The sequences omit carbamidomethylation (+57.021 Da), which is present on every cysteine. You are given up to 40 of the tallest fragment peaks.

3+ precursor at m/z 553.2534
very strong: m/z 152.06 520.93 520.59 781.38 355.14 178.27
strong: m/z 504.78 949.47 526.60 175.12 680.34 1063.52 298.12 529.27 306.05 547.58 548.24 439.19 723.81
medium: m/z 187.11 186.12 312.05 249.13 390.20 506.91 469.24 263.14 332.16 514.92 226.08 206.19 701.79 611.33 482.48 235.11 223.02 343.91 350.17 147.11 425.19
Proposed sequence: unknown
Precursor neutral mass: 1656.738 Da

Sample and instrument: Species listed for the study: Saccharomyces cerevisiae and Homo sapiens. The sample: extract: phosphopeptides (Fe(III)-IMAC enrichment). Spectra from Orbitrap Fusion Lumos.